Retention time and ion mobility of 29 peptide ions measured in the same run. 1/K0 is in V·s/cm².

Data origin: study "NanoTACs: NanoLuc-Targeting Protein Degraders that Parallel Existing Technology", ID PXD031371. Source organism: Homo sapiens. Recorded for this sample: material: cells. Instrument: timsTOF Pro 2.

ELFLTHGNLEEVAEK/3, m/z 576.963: 75.0 min, 1/K0 0.810
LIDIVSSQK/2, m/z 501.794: 54.7 min, 1/K0 0.804
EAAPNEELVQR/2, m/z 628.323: 44.6 min, 1/K0 0.902
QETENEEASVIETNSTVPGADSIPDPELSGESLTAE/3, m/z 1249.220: 101.8 min, 1/K0 1.174
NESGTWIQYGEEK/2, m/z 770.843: 61.9 min, 1/K0 0.981
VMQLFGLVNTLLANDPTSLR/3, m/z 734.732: 116.3 min, 1/K0 0.930
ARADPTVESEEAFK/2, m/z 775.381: 46.2 min, 1/K0 0.995
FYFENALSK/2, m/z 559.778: 76.2 min, 1/K0 0.888
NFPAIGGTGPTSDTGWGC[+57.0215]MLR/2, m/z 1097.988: 97.5 min, 1/K0 1.168
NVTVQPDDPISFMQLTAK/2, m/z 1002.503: 99.1 min, 1/K0 1.144
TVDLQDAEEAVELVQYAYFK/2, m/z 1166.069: 113.8 min, 1/K0 1.265
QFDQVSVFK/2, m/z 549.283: 67.0 min, 1/K0 0.861
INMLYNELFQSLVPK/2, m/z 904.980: 111.3 min, 1/K0 1.105
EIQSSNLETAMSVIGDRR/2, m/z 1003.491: 82.3 min, 1/K0 1.152
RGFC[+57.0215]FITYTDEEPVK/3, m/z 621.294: 80.0 min, 1/K0 0.804
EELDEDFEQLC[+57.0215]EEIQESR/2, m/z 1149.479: 102.9 min, 1/K0 1.176
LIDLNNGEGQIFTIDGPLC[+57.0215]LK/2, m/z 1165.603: 107.2 min, 1/K0 1.239
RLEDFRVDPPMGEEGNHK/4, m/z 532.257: 56.7 min, 1/K0 0.835
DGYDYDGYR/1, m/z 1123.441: 51.2 min, 1/K0 1.484
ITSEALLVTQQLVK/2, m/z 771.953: 90.0 min, 1/K0 1.092
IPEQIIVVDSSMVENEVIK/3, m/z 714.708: 102.3 min, 1/K0 0.954
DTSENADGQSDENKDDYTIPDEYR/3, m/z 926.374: 63.2 min, 1/K0 0.931
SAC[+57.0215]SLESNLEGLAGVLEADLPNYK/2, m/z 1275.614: 113.8 min, 1/K0 1.286
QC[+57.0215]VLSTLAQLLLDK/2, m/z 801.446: 114.0 min, 1/K0 1.053
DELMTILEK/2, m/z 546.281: 87.3 min, 1/K0 0.860
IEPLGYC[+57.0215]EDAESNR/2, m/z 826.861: 58.0 min, 1/K0 1.016
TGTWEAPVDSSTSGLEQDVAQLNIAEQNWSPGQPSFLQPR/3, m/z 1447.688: 110.5 min, 1/K0 1.187
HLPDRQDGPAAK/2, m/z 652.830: 11.5 min, 1/K0 0.911
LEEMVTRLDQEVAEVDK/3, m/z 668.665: 88.4 min, 1/K0 0.848